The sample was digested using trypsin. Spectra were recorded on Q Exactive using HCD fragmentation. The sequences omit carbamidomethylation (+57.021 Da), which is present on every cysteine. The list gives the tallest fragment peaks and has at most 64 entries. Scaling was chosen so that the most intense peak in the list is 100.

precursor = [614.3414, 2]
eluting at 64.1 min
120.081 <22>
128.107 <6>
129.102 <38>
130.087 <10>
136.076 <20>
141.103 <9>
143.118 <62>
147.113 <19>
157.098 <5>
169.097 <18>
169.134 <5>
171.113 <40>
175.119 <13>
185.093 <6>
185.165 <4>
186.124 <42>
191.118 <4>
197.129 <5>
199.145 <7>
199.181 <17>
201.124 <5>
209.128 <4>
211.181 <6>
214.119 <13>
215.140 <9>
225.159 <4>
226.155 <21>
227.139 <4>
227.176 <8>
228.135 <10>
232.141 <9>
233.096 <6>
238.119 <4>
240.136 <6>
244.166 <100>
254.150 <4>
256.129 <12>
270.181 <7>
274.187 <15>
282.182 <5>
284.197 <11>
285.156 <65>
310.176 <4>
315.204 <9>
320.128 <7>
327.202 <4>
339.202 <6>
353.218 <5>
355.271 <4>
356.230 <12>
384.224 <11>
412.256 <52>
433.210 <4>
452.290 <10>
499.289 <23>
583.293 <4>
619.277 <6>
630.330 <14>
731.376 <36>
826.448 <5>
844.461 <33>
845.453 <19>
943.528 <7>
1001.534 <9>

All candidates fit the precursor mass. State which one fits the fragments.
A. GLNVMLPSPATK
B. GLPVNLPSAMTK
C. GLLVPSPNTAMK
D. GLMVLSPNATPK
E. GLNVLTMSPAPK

Candidate E. Matched fragment ions of the b and y series: 6 for A, 2 for B, 3 for C, 3 for D and 12 for E.

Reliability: 99%
What each peak is:
| m/z | ion |
|---|---|
| 129.102 | y1-18 |
| 130.087 | y1-17 |
| 141.103 | int PA-28 |
| 143.118 | a2 |
| 147.113 | y1 |
| 157.098 | int SP-28 |
| 169.097 | int PA |
| 171.113 | b2 |
| 185.093 | int SP |
| 186.124 | int NV-28 |
| 197.129 | int LT-18 |
| 214.119 | int NV |
| 215.140 | int LT |
| 226.155 | y2-18 |
| 227.139 | y2-17 |
| 228.135 | int LN |
| 233.096 | int TM |
| 238.119 | int SPA-18 |
| 244.166 | y2 |
| 256.129 | int SPA |
| 285.156 | b3 |
| 315.204 | y3 |
| 320.128 | int TMS |
| 327.202 | int LNV |
| 356.230 | a4 |
| 384.224 | b4 |
| 412.256 | y4 |
| 433.210 | int LTMS |
| 499.289 | y5 |
| 630.330 | y6 |
| 731.376 | y7 |
| 826.448 | y8-18 |
| 844.461 | y8 |
| 943.528 | y9 |